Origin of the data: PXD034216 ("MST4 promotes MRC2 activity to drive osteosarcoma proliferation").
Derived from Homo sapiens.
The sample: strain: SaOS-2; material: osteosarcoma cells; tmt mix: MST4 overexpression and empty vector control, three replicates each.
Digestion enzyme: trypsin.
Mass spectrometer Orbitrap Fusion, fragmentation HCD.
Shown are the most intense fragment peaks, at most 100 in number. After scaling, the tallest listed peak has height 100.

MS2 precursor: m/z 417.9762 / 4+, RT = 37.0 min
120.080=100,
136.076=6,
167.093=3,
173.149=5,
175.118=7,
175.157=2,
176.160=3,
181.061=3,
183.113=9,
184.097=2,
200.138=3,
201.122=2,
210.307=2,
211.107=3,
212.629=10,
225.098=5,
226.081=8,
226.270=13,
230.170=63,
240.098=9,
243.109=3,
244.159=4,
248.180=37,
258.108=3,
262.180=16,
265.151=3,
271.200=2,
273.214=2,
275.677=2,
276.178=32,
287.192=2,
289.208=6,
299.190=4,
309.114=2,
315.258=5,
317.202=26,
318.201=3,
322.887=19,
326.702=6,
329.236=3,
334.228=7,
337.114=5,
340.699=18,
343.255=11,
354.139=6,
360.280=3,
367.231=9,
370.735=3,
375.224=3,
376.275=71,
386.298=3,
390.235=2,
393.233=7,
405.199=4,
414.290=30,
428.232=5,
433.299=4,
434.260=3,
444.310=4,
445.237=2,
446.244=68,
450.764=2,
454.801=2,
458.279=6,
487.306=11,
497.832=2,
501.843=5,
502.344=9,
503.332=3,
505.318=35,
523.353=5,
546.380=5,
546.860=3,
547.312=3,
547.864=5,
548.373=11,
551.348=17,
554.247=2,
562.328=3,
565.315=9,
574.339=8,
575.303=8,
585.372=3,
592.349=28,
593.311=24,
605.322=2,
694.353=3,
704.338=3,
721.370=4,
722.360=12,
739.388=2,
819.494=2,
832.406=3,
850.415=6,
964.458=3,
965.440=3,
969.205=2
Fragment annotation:
376.275 → y(1) +K[TMT6plex]
505.318 → y(2) +E
592.349 → y(3) +S
317.202 → b(1) +[TMT6plex]-S
446.244 → b(2) +E
593.311 → b(3) +F
722.360 → b(4) +E
850.415 → b(5) +Q
964.458 → b(6) +N
487.306 → y(2)-H2O
244.159 → y(2)-H2O(2+)
574.339 → y(3)-H2O
428.232 → b(2)-H2O
575.303 → b(3)-H2O
704.338 → b(4)-H2O
832.406 → b(5)-H2O
289.208 → a(1)
565.315 → a(3)
183.113 → internal LS-H2O
201.122 → internal LS
240.098 → internal EQ-H2O
243.109 → internal QN
258.108 → internal EQ
120.080 → Imm-F
230.170 → cleaved tag
Candidate: [TMT6plex]-SEFEQNLSEK[TMT6plex] - 0.99
Theoretical neutral mass: 1667.8772 Da; Error: -0.9 ppm; Protein's organism: Homo sapiens; Measured neutral mass: 1667.876 Da; Order not shown by the fragments: none